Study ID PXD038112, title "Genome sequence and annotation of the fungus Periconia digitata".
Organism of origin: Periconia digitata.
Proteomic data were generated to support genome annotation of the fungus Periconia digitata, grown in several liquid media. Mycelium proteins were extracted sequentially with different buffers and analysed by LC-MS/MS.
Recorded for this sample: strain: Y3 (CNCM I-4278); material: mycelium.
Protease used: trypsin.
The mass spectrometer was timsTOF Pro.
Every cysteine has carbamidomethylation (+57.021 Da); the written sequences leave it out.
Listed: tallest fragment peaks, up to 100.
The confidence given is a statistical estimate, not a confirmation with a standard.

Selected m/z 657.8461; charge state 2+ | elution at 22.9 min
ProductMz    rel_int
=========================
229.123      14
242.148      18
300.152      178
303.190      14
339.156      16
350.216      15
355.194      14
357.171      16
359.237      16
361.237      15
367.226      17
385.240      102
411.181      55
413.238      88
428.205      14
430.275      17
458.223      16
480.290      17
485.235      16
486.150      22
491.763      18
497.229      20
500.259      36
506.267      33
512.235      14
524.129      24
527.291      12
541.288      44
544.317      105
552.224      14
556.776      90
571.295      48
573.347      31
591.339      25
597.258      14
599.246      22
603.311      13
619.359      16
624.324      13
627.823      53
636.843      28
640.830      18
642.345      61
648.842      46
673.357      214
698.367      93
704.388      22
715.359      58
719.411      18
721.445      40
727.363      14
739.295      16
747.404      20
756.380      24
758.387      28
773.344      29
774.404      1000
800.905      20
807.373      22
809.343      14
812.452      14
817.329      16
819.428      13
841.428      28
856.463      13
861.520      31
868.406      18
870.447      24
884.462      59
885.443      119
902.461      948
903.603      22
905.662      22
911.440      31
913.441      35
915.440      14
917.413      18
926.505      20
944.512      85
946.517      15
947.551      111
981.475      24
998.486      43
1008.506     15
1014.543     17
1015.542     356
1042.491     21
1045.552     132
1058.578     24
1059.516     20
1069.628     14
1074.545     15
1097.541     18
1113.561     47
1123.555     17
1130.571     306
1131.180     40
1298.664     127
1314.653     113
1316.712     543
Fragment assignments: 774.404 y7 | 902.461 y8 | 1015.542 y9 | 1130.571 y10 | 673.357 y6 | 300.152 b3 | 885.443 y8-NH3 | 544.317 y5 | 385.240 a4 | 556.776 y10-H2O++ | 413.238 b4 | 642.345 b6 | 884.462 y8-H2O | 1113.561 y10-NH3 | 648.842 precursor-H2O++ | 541.288 b5 | 868.406 b8-NH3 | 242.148 int IQ | 430.275 y4 | 1123.555 b11-NH3 | 359.237 y3 | 357.171 int DIQ | 458.223 int DIQT | 624.324 b6-H2O | 527.291 y5-NH3
Putative peptide: ALDIQTENAIAR
Assignment confidence: 99%
Mods: none; Formula: C55H95N17O20; Calculated mass: 1313.6939 Da; Mass error: -12.4 ppm; Bond coverage: 8 of 11; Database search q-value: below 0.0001; From protein: Cwf18 pre-mRNA splicing factor (PDIGIT_LOCUS11691, A0A9W4UPE4); Position in protein: 142-153; Protein's organism: Periconia digitata